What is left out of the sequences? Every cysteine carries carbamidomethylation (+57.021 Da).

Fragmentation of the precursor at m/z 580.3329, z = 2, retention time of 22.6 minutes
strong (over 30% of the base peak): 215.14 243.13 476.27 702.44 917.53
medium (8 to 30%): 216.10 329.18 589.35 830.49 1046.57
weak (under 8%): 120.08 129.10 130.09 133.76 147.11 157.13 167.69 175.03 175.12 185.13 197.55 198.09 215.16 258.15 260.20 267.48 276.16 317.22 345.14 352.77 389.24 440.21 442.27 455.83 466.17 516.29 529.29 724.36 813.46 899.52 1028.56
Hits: {"LQ(+0.98)SQLLSLEK": 0.70, "LQ(+0.98)SQLLSIEK": 0.30}
Precursor neutral mass: 1158.651 Da
Peaks accounted for under the best match: {"129.10": "y(1)-H2O", "130.09": "y(1)-NH3", "147.11": "y(1)", "198.09": "internal-SQ-H2O", "215.14": "a(2)", "216.10": "internal-SQ", "243.13": "b(2)", "258.15": "y(2)-H2O", "276.16": "y(2)", "329.18": "internal-SQL", "345.14": "internal-Q(+0.98)SQ", "389.24": "y(3)", "440.21": "b(4)-H2O", "442.27": "internal-SQLL", "476.27": "y(4)", "589.35": "y(5)", "702.44": "y(6)", "813.46": "y(7)-NH3", "830.49": "y(7)", "899.52": "y(8)-H2O", "917.53": "y(8)", "1028.56": "y(9)-H2O", "1046.57": "y(9)"}

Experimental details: Sample: Homo sapiens. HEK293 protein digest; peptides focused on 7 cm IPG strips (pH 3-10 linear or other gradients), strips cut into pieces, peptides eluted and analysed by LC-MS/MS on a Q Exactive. The sample: run type: fraction series; strain: HEK293; material: cells; fraction: 15. Protein digestion was performed with trypsin. Fragmentation was done with HCD.